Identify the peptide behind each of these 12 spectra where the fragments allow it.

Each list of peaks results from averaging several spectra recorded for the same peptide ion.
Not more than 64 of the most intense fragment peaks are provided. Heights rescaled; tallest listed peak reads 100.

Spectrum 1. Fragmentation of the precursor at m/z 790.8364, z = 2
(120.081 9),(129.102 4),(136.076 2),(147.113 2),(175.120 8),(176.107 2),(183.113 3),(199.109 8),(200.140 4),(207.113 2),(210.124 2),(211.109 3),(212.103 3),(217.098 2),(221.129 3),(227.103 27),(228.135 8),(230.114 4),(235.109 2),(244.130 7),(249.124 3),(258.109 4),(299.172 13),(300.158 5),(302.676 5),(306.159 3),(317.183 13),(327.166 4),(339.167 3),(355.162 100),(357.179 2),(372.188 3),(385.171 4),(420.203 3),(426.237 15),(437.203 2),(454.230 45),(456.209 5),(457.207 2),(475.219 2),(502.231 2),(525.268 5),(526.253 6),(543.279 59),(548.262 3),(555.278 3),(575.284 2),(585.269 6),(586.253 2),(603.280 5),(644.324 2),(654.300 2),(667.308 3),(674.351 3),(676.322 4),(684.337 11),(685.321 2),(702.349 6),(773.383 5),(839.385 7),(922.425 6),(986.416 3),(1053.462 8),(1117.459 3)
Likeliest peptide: FSTQMM(+15.99)YQQNMR, 80%; FSTQM(+15.99)MYQQNMR, 10%
The peaks do not settle the modification site.
Interpreted peaks (top candidate): 175.120 y1, 306.159 y2, 420.203 y3, 548.262 y4, 676.322 y5, 839.385 y6, 986.416 y7, 1117.459 y8, 235.109 b2, 922.425 y7-CH4SO, 1053.462 y8-CH4SO, 217.098 b2-H2O, 207.113 a2, 120.081 Imm-F, 136.076 Imm-Y

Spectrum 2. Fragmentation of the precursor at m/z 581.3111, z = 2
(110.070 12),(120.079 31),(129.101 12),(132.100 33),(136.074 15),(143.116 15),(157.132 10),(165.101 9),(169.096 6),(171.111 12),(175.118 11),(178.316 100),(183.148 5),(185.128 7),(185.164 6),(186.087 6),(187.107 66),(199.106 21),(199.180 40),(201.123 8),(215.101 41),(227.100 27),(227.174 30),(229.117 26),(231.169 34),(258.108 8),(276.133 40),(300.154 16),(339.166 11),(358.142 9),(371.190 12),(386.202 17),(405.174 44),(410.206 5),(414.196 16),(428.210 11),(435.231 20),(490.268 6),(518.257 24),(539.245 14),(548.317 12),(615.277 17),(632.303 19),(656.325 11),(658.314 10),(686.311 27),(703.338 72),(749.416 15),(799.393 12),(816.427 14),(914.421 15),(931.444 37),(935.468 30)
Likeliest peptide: FQELNAIDVL, 99%
Formula: C53H84N12O17
Intensity explained: 43%
Interpreted peaks: 132.100 y1, 231.169 y2, 276.133 b2, 405.174 b3, 518.257 b4, 632.303 b5, 703.338 b6, 816.427 b7, 931.444 b8, 615.277 b5-NH3, 686.311 b6-NH3, 799.393 b7-NH3, 914.421 b8-NH3, 490.268 a4, 300.154 int AID, 371.190 int QEL, 414.196 int NAID, 428.210 int ELNA, 120.079 Imm-F

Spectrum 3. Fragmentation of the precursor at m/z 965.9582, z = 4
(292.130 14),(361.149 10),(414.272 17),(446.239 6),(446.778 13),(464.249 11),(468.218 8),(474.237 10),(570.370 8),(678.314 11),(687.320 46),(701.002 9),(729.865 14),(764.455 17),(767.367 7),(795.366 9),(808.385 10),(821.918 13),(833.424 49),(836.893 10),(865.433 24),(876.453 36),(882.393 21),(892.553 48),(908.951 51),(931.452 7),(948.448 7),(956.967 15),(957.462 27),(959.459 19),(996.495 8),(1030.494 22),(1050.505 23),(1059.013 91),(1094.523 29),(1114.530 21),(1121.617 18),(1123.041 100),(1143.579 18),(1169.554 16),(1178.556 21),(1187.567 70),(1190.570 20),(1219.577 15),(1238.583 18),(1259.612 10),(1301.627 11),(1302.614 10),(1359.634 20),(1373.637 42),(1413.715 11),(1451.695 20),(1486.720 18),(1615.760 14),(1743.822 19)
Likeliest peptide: FGSSISGSHVAIDDIEGAWN(+0.98)SSTQYEGGN(+0.98)KGHRPAVK, 99%
Formula: C166H250N48O59
Intensity explained: 54%
Interpreted peaks: 414.272 y4, 570.370 y5, 764.455 y7, 892.553 y8, 446.778 y8^2, 1121.617 y11, 1413.715 y13, 821.918 y15^2, 865.433 y16^2, 908.951 y17^2, 1359.634 y25^2, 1451.695 y27^2, 1190.570 y34^3, 1219.577 y35^3, 1238.583 y36^3, 292.130 b3, 959.459 b10, 1030.494 b11, 1143.579 b12, 1373.637 b14, 687.320 b14^2, 1486.720 b15, 1615.760 b16, 808.385 b16^2, 836.893 b17^2, 1743.822 b18, 957.462 y18-H2O^2, 1050.505 y19-H2O^2, 1114.530 y21-H2O^2, 361.149 b4-H2O, 474.237 b5-H2O, 678.314 b14-H2O^2, 931.452 a10

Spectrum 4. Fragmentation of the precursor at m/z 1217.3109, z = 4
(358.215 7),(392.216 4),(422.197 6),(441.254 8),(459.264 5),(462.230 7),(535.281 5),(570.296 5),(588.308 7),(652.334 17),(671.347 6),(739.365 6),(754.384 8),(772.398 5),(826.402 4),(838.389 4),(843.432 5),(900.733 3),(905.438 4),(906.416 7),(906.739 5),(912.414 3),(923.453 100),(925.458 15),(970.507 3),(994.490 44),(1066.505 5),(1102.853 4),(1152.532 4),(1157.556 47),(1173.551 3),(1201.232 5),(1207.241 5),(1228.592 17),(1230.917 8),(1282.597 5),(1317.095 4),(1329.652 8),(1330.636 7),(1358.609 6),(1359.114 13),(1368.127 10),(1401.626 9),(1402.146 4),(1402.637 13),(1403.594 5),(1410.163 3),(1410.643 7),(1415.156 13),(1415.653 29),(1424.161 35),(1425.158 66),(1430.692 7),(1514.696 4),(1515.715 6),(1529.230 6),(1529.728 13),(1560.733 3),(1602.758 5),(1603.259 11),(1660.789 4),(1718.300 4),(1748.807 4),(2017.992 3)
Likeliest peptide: FHHISTDEVYGDLPHPDEVN(+0.98)SN(+0.98)ETLPLFTETTAYAPSSPYSASK, 90%
Formula: C217H313N51O77
Intensity explained: 55%
Interpreted peaks: 392.216 y4, 652.334 y6, 739.365 y7, 826.402 y8, 923.453 y9, 462.230 y9^2, 994.490 y10, 1157.556 y11, 1228.592 y12, 1329.652 y13, 1430.692 y14, 1660.789 y16, 2017.992 y19, 1415.653 y39^3, 422.197 b3, 535.281 b4, 838.389 b7, 1066.505 b9, 1401.626 b12, 1514.696 b13, 1748.807 b15, 1152.532 b20^2, 905.438 y9-H2O, 1330.636 y25-H2O^2, 358.215 int PLF, 459.264 int PLFT, 588.308 int PLFTE, 1402.637 b12 13C, 1515.715 b13 13C

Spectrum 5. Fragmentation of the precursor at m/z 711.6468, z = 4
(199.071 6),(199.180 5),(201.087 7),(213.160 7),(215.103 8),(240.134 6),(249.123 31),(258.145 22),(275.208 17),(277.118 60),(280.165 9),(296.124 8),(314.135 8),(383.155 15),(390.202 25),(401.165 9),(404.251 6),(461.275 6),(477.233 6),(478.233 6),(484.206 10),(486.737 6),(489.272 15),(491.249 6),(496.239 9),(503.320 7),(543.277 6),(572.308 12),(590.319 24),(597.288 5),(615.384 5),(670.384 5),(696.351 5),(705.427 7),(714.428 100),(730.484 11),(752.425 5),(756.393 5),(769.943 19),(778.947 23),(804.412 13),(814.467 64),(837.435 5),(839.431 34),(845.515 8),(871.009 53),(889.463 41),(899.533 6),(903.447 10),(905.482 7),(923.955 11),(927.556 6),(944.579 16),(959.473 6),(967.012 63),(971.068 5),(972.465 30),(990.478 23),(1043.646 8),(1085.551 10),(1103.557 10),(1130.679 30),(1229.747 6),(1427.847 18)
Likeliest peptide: FEIVTPSESILAEPTVSVVDKVVEKK, 99%
Formula: C129H215N29O42
Intensity explained: 72%
Interpreted peaks: 275.208 y2, 404.251 y3, 503.320 y4, 730.484 y6, 845.515 y7, 944.579 y8, 1043.646 y9, 1130.679 y10, 1229.747 y11, 615.384 y11^2, 1427.847 y13, 714.428 y13^2, 778.947 y14^2, 814.467 y15^2, 871.009 y16^2, 927.556 y17^2, 971.068 y18^2, 277.118 b2, 390.202 b3, 489.272 b4, 590.319 b5, 903.447 b8, 990.478 b9, 1103.557 b10, 705.427 y13-H2O^2, 769.943 y14-H2O^2, 572.308 b5-H2O, 756.393 b7-H2O, 972.465 b9-H2O, 1085.551 b10-H2O, 249.123 a2, 461.275 a4, 201.087 int AE, 213.160 int IV, 215.103 int VD, 240.134 int EK-H2O, 258.145 int EK, 296.124 int PSE-H2O, 314.135 int PSE, 401.165 int PSES

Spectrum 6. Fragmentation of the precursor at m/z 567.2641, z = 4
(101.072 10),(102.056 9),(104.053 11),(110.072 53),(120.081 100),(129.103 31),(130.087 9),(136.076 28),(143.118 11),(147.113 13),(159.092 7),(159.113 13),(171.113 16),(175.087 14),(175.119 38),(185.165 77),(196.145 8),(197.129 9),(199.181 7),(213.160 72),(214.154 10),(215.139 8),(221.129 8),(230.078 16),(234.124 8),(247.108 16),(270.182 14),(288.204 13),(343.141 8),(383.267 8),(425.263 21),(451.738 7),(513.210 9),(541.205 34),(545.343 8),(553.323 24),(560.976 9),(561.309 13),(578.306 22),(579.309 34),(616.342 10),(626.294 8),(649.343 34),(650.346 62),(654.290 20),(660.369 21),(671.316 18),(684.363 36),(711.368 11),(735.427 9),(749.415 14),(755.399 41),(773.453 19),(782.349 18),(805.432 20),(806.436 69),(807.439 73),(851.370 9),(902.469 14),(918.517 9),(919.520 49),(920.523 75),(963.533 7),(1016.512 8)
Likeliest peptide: EYEHLQSTFDNFAMQHIR, 90%
Formula: C100H144N28O31S
Intensity explained: 33%
Interpreted peaks: 175.119 y1, 288.204 y2, 425.263 y3, 553.323 y4, 684.363 y5, 755.399 y6, 902.469 y7, 451.738 y7^2, 1016.512 y8, 541.205 b4-H2O, 654.290 b5-H2O, 782.349 b6-H2O, 102.056 a1, 101.072 Imm-Q, 104.053 Imm-M, 110.072 Imm-H, 120.081 Imm-F, 136.076 Imm-Y

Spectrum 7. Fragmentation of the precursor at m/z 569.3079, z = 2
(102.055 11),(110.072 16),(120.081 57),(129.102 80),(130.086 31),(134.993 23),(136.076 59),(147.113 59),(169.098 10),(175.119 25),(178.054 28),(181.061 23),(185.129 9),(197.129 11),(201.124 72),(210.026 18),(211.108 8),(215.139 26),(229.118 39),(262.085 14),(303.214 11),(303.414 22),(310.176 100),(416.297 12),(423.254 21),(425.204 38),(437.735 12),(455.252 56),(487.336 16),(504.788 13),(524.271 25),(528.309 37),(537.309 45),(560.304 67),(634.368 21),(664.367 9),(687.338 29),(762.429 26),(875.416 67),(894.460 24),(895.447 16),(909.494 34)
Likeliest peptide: EVFQM(+15.99)ALRK, 99%
Formula: C50H84N14O14S
Intensity explained: 52%
Interpreted peaks: 147.113 y1, 303.214 y2, 416.297 y3, 487.336 y4, 634.368 y5, 762.429 y6, 909.494 y7, 455.252 y7^2, 504.788 y8^2, 229.118 b2, 129.102 y1-H2O, 130.086 y1-NH3, 423.254 y7-CH4SO^2, 211.108 b2-H2O, 102.055 a1, 201.124 a2, 537.309 p-CH4SO^2, 560.304 p-H2O^2, 185.129 int AL, 120.081 Imm-F

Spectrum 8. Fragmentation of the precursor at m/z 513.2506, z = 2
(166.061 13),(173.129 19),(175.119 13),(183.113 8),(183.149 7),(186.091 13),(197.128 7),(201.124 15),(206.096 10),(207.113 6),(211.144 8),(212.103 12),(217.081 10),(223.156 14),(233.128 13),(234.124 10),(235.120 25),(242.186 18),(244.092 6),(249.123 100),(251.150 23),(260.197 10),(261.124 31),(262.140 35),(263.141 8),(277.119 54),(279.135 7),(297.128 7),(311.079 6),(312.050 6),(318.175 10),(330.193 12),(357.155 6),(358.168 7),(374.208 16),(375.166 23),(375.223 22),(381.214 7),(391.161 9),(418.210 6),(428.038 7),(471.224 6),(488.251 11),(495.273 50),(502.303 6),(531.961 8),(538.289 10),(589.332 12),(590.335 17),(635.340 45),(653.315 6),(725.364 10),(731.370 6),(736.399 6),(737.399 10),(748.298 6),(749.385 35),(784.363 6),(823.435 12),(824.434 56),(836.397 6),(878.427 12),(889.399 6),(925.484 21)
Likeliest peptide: FENPYLKD, 99%
Formula: C48H68N10O15
Intensity explained: 40%
Interpreted peaks: 262.140 y2, 375.223 y3, 538.289 y4, 635.340 y5, 318.175 y5^2, 749.385 y6, 878.427 y7, 277.119 b2, 391.161 b3, 731.370 y6-H2O, 249.123 a2, 374.208 int PYL, 375.166 int NPY, 488.251 int NPYL, 502.303 int PYLK, 263.141 y2 13C

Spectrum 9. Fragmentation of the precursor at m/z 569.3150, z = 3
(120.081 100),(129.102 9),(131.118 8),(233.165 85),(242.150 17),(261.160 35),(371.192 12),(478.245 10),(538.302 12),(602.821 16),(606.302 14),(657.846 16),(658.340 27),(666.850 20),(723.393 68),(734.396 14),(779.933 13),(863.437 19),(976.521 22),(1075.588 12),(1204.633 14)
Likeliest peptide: FLLQEVLEKQMTAR, 99%
Formula: C76H128N20O22S
Intensity explained: 97%
Interpreted peaks: 478.245 y4, 606.302 y5, 734.396 y6, 863.437 y7, 976.521 y8, 1075.588 y9, 538.302 y9^2, 1204.633 y10, 602.821 y10^2, 666.850 y11^2, 723.393 y12^2, 779.933 y13^2, 261.160 b2, 657.846 y11-H2O^2, 658.340 y11-NH3^2, 233.165 a2, 242.150 int LQ, 371.192 int LQE, 120.081 Imm-F

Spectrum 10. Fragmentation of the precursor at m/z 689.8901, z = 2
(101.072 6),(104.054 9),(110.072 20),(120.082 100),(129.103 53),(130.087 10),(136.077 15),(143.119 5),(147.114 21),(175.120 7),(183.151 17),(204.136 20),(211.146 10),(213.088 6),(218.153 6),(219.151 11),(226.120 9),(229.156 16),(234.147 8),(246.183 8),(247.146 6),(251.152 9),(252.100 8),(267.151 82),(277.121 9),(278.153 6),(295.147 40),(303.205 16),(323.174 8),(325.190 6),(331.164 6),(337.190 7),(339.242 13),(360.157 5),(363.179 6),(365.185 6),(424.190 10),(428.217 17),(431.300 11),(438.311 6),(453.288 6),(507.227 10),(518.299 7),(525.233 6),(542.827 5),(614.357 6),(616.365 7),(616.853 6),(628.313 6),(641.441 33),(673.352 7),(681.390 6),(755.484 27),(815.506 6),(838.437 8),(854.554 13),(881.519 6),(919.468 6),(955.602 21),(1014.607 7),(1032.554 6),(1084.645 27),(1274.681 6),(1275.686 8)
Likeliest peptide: FFETVNPLKVGK, 99%
Formula: C66H103N15O17
Intensity explained: 65%
Interpreted peaks: 147.114 y1, 204.136 y2, 303.205 y3, 431.300 y4, 641.441 y6, 755.484 y7, 854.554 y8, 955.602 y9, 1084.645 y10, 542.827 y10^2, 616.365 y11^2, 295.147 b2, 424.190 b3, 129.103 y1-H2O, 130.087 y1-NH3, 507.227 b4-H2O, 267.151 a2, 183.151 int PL-CO, 211.146 int PL, 277.121 int FE, 325.190 int NPL, 339.242 int PLK, 438.311 int PLKV, 453.288 int NPLK, 120.082 Imm-F

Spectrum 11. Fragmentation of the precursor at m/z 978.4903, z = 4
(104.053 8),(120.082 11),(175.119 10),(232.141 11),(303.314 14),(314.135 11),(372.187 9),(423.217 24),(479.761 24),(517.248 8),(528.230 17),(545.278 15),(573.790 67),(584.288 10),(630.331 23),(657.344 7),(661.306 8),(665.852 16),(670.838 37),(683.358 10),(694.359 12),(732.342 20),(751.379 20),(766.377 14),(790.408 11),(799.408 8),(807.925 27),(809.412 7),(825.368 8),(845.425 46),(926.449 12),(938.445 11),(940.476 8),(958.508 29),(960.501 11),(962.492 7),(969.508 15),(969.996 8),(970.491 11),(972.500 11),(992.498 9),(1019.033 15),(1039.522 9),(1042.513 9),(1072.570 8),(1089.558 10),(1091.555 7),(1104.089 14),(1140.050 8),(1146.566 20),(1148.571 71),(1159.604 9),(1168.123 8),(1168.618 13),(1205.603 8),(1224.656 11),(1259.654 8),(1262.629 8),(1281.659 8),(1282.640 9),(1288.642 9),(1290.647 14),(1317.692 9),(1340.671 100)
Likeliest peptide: GHHTDIAIIMGLAGN(+0.98)LPDTVDIDSIPGFIQDVNTHGR, 99%
Formula: C170H268N48O56S
Intensity explained: 65%
Interpreted peaks: 175.119 y1, 232.141 y2, 584.288 y5, 683.358 y6, 926.449 y8, 1039.522 y9, 1340.671 y12, 670.838 y12^2, 1042.513 y19^2, 1148.571 y21^2, 1262.629 y23^2, 661.306 b6, 732.342 b7, 845.425 b8, 423.217 b8^2, 958.508 b9, 479.761 b9^2, 1089.558 b10, 545.278 b10^2, 1146.566 b11, 573.790 b11^2, 1259.654 b12, 630.331 b12^2, 665.852 b13^2, 694.359 b14^2, 1140.050 y21-NH3^2, 314.135 b3-H2O, 799.408 b16-H2O^2, 528.230 int PDTVD, 104.053 Imm-M, 120.082 Imm-F

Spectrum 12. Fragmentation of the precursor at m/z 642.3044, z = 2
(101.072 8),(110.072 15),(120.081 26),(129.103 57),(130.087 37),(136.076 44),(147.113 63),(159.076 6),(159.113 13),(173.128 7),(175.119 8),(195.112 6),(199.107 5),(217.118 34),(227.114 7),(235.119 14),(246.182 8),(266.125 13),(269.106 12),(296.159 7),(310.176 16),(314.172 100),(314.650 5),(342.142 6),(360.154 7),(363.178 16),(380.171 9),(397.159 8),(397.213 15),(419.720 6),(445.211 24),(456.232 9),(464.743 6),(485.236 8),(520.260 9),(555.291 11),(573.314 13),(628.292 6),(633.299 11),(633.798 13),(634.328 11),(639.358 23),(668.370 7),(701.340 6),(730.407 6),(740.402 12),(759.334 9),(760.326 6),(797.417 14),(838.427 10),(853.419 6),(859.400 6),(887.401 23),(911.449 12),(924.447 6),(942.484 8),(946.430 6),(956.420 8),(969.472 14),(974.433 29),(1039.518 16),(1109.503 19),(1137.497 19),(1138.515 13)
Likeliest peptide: E(-18.01)TFANRGESYK, 99%
Formula: C56H82N16O19
Intensity explained: 45%
Interpreted peaks: 147.113 y1, 310.176 y2, 397.213 y3, 853.419 y7, 924.447 y8, 360.154 b3, 701.340 b6, 887.401 b8, 974.433 b9, 1137.497 b10, 129.103 y1-H2O, 130.087 y1-NH3, 342.142 b3-H2O, 956.420 b9-H2O, 859.400 a8, 946.430 a9, 1109.503 a10, 633.299 p-H2O^2, 633.798 p-NH3^2, 120.081 Imm-F, 136.076 Imm-Y, 1138.515 b10 13C

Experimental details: The analysed material came from Escherichia coli. Fragment ions were generated by HCD.